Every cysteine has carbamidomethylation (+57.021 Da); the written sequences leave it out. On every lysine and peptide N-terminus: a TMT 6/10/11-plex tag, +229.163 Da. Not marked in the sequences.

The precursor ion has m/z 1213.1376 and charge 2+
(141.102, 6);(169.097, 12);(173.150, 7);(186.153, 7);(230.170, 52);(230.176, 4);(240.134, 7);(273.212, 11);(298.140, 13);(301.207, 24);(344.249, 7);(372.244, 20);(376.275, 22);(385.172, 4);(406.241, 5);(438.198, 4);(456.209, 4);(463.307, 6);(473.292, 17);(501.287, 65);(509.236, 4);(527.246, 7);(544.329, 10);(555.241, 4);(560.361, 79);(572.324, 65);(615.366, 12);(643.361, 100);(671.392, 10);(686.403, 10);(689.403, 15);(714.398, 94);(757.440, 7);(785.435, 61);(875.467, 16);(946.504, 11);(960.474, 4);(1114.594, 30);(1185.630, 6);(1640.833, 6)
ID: AAEAAAAPAESAAPAAGEEPSK
Match probability: 99%
Modifications: only the fixed ones
Calculated monoisotopic mass: 2424.2538 Da
Precursor mass error: +2.8 ppm
Explained intensity: 96%
Peak identities: 643.361 is b5, 714.398 is b6, 560.361 is y3, 572.324 is b4, 501.287 is b3, 785.435 is b7, 230.170 is tag ion, 1114.594 is y9, 301.207 is b1, 376.275 is y1, 372.244 is b2, 473.292 is a3, 875.467 is y6, 689.403 is y4, 298.140 is internal PAE, 615.366 is a5, 169.097 is internal AP, 946.504 is y7, 273.212 is a1, 544.329 is a4, 671.392 is y4-H2O, 686.403 is a6, 344.249 is a2, 527.246 is internal PAESAA, 240.134 is internal AAP, 757.440 is a7, 141.102 is internal AP-CO, 463.307 is y2, 1185.630 is y10, 1640.833 is y15, 385.172 is internal PAES, 555.241 is internal PAAGEE, 456.209 is internal PAESA

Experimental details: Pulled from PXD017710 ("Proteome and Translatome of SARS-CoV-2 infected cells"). The origin of the sample is Homo sapiens. The protein sample was treated with trypsin for digestion. Peptides were fragmented with HCD and the spectra were recorded on Q Exactive HF.